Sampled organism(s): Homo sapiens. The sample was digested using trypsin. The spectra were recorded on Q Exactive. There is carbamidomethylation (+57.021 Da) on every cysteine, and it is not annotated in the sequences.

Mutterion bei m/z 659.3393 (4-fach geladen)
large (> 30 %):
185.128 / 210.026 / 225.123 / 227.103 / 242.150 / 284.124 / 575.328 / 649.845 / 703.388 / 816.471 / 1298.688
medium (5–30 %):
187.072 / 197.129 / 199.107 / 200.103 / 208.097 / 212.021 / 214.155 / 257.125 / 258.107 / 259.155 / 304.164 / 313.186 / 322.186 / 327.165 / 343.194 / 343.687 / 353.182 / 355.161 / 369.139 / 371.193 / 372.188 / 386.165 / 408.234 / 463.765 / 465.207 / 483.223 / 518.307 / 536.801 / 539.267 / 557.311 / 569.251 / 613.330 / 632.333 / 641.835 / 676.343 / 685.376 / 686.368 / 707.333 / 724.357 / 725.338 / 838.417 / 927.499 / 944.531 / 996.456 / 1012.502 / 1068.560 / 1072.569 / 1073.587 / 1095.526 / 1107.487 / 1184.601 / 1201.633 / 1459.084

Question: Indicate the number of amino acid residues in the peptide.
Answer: It contains 25 residues.

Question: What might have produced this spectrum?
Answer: IQAGEIGEMK(+8.01)DGVPEGAQLQGPVHR(+10.01)
Confidence: 0.99

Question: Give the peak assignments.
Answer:
575.328: y_5
703.388: y_6
242.150: b_2
284.124: internal-PEG
816.471: y_7
185.128: y_1
225.123: b_2-NH3
649.845: y_12^2
1298.688: y_12
227.103: internal-PE
518.307: y_4
322.186: y_2
483.223: internal-PEGAQ
187.072: internal-GE
258.107: internal-AGE
944.531: y_8
686.368: y_6-NH3
199.107: internal-PE-CO
408.234: internal-K(+8.01)DGV
257.125: internal-QAG
197.129: internal-VP
355.161: internal-PEGA
214.155: a_2
313.186: b_3
200.103: internal-QA
1068.560: y_20^2
343.687: y_6-NH3^2
371.193: internal-AGEI
353.182: b_4-NH3
927.499: y_8-NH3
1201.633: y_11
386.165: internal-QAGE
1184.601: y_11-NH3
536.801: y_10^2

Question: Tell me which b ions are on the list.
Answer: b2 and b3.